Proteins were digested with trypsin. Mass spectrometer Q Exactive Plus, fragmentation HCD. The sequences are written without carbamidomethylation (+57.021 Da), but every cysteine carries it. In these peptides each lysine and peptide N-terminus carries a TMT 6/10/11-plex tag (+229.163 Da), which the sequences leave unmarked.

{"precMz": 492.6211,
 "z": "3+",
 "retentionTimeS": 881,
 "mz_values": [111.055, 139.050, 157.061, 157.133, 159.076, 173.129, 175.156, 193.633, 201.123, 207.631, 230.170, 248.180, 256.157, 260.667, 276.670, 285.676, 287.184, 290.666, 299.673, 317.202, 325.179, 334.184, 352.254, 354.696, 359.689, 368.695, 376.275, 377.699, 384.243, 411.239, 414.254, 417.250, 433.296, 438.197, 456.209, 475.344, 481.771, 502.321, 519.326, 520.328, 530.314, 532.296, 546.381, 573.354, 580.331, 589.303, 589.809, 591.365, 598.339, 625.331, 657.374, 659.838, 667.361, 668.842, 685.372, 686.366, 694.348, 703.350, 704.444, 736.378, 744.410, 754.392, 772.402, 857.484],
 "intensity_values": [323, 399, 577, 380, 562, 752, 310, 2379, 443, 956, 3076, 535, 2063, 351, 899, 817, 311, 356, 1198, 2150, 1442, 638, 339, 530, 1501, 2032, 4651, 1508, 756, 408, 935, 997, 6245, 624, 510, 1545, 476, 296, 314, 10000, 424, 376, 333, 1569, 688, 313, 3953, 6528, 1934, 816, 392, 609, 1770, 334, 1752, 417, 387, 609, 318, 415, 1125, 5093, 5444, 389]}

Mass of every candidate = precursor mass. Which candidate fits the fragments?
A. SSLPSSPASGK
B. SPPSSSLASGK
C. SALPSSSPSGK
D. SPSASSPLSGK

(B)
Matched b and y ions by option: 7 for A, 12 for B, 6 for C and 7 for D.

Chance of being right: 0.99
Explained peaks:
376.275,y1+
433.296,y2+
520.328,y3+
260.667,y3++
591.365,y4+
704.444,y5+
580.331,y10++
317.202,b1+
414.254,b2+
598.339,b4+
685.372,b5+
772.402,b6+
502.321,y3-H2O+
573.354,y4-H2O+
287.184,y4-H2O++
667.361,b5-H2O+
754.392,b6-H2O+
657.374,a5+
744.410,a6+
159.076,int AS
173.129,int SL-CO
201.123,int SL
456.209,int PPSSS
230.170,intact tag